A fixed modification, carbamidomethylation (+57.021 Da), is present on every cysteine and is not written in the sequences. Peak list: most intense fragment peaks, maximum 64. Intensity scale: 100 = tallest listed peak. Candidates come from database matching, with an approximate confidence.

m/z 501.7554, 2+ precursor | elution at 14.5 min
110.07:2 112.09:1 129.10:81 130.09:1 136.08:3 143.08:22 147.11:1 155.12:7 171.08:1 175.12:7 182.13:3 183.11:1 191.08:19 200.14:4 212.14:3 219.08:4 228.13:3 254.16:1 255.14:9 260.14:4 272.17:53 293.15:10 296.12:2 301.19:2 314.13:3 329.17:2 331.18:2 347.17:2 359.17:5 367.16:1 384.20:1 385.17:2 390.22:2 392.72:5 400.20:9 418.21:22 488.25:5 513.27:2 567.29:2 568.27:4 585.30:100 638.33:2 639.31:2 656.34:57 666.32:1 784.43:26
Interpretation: SMKAPSEPR 99%
Modified residues: none
Error: -0.2 ppm
Intensity explained: 72%
Backbone bonds with an ion: 6 of 8
Order not shown by the fragments: S1-M2, S6-E7
Fragment assignments:
| m/z | ion |
|---|---|
| 112.09 | imm. R-NH3 |
| 175.12 | y1 |
| 191.08 | a2 |
| 200.14 | int KA |
| 219.08 | b2 |
| 254.16 | y2-H2O |
| 255.14 | y2-NH3 |
| 260.14 | int MK |
| 272.17 | y2 |
| 293.15 | y5++ |
| 296.12 | int PSE-H2O |
| 314.13 | int PSE |
| 329.17 | b3-H2O |
| 331.18 | int MKA |
| 347.17 | b3 |
| 384.20 | y7-NH3++ |
| 385.17 | int APSE |
| 390.22 | a4 |
| 392.72 | y7++ |
| 400.20 | b4-H2O |
| 418.21 | b4 |
| 488.25 | y4 |
| 567.29 | y5-H2O |
| 568.27 | y5-NH3 |
| 585.30 | y5 |
| 638.33 | y6-H2O |
| 639.31 | y6-NH3 |
| 656.34 | y6 |
| 784.43 | y7 |

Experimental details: Sample details: run type: standard. The spectra were recorded with HCD fragmentation. Material: synthetic peptides.